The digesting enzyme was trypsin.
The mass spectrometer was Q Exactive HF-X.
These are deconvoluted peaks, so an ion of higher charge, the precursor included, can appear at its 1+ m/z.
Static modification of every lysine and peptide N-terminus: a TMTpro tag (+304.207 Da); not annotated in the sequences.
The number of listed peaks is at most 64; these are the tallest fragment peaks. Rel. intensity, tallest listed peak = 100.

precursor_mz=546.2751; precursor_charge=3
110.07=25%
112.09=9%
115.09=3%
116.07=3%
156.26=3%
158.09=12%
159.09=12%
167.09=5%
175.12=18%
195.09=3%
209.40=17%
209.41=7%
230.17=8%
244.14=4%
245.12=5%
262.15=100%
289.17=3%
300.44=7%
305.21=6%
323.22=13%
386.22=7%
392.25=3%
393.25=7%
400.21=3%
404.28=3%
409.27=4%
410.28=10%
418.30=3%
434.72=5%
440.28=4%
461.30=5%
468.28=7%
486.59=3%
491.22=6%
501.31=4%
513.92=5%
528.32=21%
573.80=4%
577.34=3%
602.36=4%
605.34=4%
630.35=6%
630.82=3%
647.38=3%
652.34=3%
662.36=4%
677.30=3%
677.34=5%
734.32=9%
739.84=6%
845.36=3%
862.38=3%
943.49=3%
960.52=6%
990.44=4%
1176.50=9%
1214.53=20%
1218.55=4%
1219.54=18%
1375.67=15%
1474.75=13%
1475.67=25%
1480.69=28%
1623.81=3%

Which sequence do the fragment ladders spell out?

Precursor record: m/z 546.2751 | charge 3+ | neutral mass 1635.803 Da.

Beginning at water plus a proton (19.018), read the y ions from the C-terminus:
y1 175.12: +156.10 = R
y2 262.15: +87.03 = S
y4 491.22: +229.07 = a gap, perhaps D + N
y5 677.30: +186.08 = W
y6 734.32: +57.02 = G
y7 862.38: +128.06 = Q
y8 990.44: +128.06 = Q
y? 1176.50: +186.06 = a gap, perhaps W, or A + D, or E + G
MH+ minus the last y ion: 460.31 = R with the terminal +304.21

b ions, from the N-terminus, starting at a proton (1.007):
b? 647.38: +646.37 = a gap, perhaps R + W, after taking off the terminal +304.21
b? 960.52: +313.14 = a gap, left open
b? 1375.67: +415.15 = a gap, left open
Beyond the last b ion, up to the whole peptide (MH+, less water): 243.13 = a gap, perhaps R + S

So far the sequence reads R[186.06]QQGW[229.07]SR, with masses in place of the unread parts.

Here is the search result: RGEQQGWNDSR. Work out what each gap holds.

- GE: calculated 186.064, observed 186.06
- ND: calculated 229.070, observed 229.07
Total: 1635.804 Da calculated, 1635.803 Da from the precursor.

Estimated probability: 0.99
Peak identities: 262.15 -> y(2); 175.12 -> y(1); 1375.67 -> b(9); 159.09 -> imm. W; 158.09 -> y(1)-NH3; 1176.50 -> y(10); 734.32 -> y(6); 112.09 -> imm. R-NH3; 630.35 -> b(3)-NH3; 960.52 -> b(6); 305.21 -> tag ion; 491.22 -> y(4); 245.12 -> y(2)-NH3; 573.80 -> b(7)²⁺; 990.44 -> y(8); 501.31 -> b(2)-NH3; 244.14 -> y(2)-H2O; 677.30 -> y(5); 862.38 -> y(7); 630.82 -> b(8)²⁺; 845.36 -> y(7)-NH3; 943.49 -> b(6)-NH3; 647.38 -> b(3)